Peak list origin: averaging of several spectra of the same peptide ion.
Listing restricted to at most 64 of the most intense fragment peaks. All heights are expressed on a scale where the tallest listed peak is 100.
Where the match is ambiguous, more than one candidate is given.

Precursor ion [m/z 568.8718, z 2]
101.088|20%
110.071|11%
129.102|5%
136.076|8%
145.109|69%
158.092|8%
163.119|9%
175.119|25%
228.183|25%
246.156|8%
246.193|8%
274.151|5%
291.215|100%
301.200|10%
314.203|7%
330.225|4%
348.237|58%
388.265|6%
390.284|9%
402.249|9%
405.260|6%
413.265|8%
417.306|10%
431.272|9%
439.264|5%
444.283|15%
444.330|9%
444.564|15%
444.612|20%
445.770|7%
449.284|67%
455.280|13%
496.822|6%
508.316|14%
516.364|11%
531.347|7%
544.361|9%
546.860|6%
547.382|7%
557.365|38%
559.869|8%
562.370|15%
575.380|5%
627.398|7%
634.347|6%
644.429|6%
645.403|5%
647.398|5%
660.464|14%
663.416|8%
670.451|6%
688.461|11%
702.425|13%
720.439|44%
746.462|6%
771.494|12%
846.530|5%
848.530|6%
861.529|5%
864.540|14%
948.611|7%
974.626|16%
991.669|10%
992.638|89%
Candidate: [iTRAQ4plex]-K[iTRAQ4plex]GTITGK[iTRAQ4plex]
Reliability: 99%
Modifications: an iTRAQ 4-plex tag on the N-terminus, an iTRAQ 4-plex tag on K1 and an iTRAQ 4-plex tag on K7
Monoisotopic mass: 1135.7290 Da
Intensity explained: 51%
Residues whose order the peaks leave open: none
Fragment ions:
145.11	cleaved tag
291.22	y1
330.23	y2-H2O
348.24	y2
417.31	b1
431.27	y3-H2O
449.28	y3
544.36	y4-H2O
547.38	a3
557.37	b3-H2O
559.87	precursor-H2O++
562.37	y4
575.38	b3
645.40	y5-H2O
660.46	a4
663.42	y5
670.45	b4-H2O
688.46	b4
702.43	y6-H2O
720.44	y6
771.49	b5-H2O
846.53	b6

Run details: Sample from Arabidopsis thaliana. Fragmentation was carried out by HCD.